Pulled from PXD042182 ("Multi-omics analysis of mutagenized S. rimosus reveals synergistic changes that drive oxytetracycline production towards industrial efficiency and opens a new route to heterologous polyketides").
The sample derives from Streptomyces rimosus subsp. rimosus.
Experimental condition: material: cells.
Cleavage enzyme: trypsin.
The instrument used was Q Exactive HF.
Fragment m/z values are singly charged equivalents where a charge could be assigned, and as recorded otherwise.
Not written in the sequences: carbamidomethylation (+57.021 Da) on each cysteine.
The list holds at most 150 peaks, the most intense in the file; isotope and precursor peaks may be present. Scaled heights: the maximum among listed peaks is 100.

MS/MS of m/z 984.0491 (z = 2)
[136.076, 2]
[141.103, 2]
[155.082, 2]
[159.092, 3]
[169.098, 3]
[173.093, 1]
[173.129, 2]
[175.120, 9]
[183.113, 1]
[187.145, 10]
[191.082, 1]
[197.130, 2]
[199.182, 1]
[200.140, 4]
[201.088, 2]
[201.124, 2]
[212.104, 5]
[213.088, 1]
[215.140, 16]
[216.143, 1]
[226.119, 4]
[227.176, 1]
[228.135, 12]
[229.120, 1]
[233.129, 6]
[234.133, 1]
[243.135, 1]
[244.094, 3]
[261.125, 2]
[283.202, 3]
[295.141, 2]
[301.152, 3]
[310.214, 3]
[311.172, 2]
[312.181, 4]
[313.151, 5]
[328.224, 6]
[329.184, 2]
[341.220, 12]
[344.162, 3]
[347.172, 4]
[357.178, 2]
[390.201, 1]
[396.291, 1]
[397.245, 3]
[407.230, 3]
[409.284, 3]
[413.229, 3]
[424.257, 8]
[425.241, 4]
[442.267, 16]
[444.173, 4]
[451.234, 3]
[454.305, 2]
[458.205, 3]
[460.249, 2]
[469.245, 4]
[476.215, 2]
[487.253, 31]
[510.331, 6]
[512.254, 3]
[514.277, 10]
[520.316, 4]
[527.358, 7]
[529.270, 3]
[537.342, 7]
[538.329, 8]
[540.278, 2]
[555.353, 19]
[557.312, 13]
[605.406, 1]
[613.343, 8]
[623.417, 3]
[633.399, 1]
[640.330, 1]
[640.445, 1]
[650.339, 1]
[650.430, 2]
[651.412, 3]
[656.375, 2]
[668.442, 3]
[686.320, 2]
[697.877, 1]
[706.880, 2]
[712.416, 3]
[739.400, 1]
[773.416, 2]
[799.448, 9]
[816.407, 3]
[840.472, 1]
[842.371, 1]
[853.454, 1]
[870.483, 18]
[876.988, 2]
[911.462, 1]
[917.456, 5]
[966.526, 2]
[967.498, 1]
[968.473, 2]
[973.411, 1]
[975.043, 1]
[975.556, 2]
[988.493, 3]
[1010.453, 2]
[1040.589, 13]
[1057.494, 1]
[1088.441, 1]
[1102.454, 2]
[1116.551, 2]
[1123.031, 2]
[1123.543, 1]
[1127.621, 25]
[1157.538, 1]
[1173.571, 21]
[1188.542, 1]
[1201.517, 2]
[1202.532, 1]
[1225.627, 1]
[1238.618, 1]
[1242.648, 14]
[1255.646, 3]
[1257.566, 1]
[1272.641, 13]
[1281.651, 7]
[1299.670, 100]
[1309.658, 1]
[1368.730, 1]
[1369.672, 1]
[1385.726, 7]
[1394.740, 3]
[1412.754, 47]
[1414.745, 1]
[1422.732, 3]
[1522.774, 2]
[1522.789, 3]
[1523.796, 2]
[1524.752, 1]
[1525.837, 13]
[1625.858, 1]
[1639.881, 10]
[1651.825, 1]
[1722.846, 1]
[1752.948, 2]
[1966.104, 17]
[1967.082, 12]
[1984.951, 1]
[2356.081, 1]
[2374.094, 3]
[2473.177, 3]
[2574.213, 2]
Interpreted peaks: 175.120 = y1 +R | 312.181 = y2 +H | 413.229 = y3 +T | 514.277 = y4 +T | 613.343 = y5 +V | 712.416 = y6 +V | 799.448 = y7 +S | 870.483 = y8 +A | 1040.589 = y10 +GI | 1127.621 = y11 +S | 1242.648 = y12 +D | 1299.670 = y13 +G | 650.339 = y13++ | 1412.754 = y14 +I | 706.880 = y14++ | 1525.837 = y15 +L | 1639.881 = y16 +N | 876.988 = y17++ +L | 215.140 = b2 +TL | 328.224 = b3 +L | 442.267 = b4 +N | 555.353 = b5 +L | 668.442 = b6 +I | 853.454 = y8-NH3 | 1225.627 = y12-NH3 | 1281.651 = y13-H2O | 1394.740 = y14-H2O | 697.877 = y14-H2O++ | 197.130 = b2-H2O | 310.214 = b3-H2O | 424.257 = b4-H2O | 425.241 = b4-NH3 | 537.342 = b5-H2O | 538.329 = b5-NH3 | 650.430 = b6-H2O | 651.412 = b6-NH3 | 966.526 = b10-H2O | 187.145 = a2 | 527.358 = a5 | 640.445 = a6 | 975.043 = precursor-H2O++ | 173.129 = int(VT-CO) | 183.113 = int(VT-H2O) | 199.182 = int(LL-CO) | 200.140 = int(LN-CO) | 201.124 = int(VT) | 227.176 = int(LL) | 228.135 = int(LN) | 329.184 = int(SGIA) | 341.220 = int(LLN) | 454.305 = int(LLNL) | 216.143 = b2 isotope
Best match: TLLNLIGDSGIASVVTTHR
Est. probability: 99%
Modified residues: none; Elemental formula: C85H147N25O28; Calculated mass: 1966.0847 Da; Mass error: -0.6 ppm; Explained intensity: 60%; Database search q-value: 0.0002; Taxon: Streptomyces rimosus; Precursor neutral mass: 1966.084 Da; Order not fixed by the main ion series: T1-L2, G10-I11